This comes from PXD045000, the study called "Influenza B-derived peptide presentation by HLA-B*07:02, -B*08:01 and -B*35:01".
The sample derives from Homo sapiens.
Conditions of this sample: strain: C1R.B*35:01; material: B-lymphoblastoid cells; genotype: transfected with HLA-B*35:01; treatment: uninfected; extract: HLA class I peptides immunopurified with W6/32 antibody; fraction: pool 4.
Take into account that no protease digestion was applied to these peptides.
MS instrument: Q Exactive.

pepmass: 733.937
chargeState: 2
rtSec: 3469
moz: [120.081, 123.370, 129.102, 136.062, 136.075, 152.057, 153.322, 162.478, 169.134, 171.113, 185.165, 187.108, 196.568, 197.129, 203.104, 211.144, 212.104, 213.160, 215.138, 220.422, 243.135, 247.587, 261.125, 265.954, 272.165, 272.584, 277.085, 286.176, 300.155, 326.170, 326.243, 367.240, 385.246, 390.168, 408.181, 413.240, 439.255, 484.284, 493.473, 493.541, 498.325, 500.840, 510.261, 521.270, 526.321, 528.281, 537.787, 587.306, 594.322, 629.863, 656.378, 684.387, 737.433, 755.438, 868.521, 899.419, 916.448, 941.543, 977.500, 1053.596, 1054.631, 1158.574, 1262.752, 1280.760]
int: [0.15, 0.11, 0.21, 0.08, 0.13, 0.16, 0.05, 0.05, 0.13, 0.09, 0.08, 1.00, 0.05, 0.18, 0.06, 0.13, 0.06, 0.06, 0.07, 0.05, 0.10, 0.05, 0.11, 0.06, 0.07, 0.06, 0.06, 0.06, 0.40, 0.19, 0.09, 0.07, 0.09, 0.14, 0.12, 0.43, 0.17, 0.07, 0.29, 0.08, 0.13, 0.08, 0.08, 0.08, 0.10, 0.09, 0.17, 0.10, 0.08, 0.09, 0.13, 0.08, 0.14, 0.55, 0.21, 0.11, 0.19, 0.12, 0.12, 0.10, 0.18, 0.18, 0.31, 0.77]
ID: LGELIGTLNAAKVPA, confident, 99%
Chemical formula: C66H115N17O20; Monoisotopic mass: 1465.8504 Da; Backbone bonds with an ion: 8 of 14; Organism: Homo sapiens; Order not fixed by the main ion series: L1-G2, G6-T7, L8-A11, P14-A15
Explained peaks:
b2: 171.113
y2: 187.108
y3: 286.176
b3: 300.155
a4: 385.246
b4: 413.240
b5: 526.321
b7: 684.387
y10: 941.543
b11: 1053.596
y11: 1054.631
b13-H2O: 1262.752
b13: 1280.760